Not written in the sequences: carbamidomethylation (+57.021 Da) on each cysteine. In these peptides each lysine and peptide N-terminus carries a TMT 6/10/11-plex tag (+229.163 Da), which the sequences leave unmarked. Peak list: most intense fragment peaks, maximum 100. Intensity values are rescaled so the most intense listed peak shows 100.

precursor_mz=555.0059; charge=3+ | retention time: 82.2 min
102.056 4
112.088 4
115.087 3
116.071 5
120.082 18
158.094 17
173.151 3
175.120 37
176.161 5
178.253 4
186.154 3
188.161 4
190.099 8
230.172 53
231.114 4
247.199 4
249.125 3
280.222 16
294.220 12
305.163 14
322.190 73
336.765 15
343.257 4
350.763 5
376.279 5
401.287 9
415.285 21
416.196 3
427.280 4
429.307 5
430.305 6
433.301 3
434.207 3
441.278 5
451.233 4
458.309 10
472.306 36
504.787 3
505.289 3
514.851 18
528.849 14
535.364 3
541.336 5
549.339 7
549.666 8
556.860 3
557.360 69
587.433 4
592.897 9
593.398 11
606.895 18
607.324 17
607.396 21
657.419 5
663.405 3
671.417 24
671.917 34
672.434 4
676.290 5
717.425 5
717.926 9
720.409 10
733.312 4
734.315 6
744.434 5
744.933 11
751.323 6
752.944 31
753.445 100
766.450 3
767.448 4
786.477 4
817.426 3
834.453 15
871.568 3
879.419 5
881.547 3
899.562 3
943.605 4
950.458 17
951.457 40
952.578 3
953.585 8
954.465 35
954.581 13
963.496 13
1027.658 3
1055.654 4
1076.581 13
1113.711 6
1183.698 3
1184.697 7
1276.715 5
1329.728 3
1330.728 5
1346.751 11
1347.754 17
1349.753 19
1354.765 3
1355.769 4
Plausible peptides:
#1 KIENLGVEFR	99%
Modifications: only the fixed ones
Calculated mass: 1661.9870 Da
Precursor error: +5.3 ppm
Cleavages seen: 9 of 9
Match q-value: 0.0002
Observed mass: 1661.996 Da
Peak identities: 175.120 is y1, 322.190 is y2, 451.233 is y3, 607.324 is y5, 720.409 is y6, 834.453 is y7, 963.496 is y8, 1076.581 is y9, 587.433 is b1, 294.220 is b1(2+), 350.763 is b2(2+), 415.285 is b3(2+), 943.605 is b4, 472.306 is b4(2+), 528.849 is b5(2+), 1113.711 is b6, 557.360 is b6(2+), 606.895 is b7(2+), 671.417 is b8(2+), 158.094 is y1-17, 305.163 is y2-17, 434.207 is y3-17, 817.426 is y7-17, 102.056 is imm(E), 112.088 is imm(R-17), 120.082 is imm(F), 230.172 is whole tag, 607.396 is b7(2+) M+1, 671.917 is b8(2+) M+1

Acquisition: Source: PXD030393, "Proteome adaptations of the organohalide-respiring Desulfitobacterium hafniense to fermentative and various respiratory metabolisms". Sample from Desulfitobacterium hafniense DCB-2. Experimental condition: strain: DCB-2; material: cells; extract: OFF-Gel peptide fraction; fraction: 07. The proteins were cleaved with trypsin. The instrument in this experiment was Orbitrap Fusion Lumos; ions were fragmented by HCD.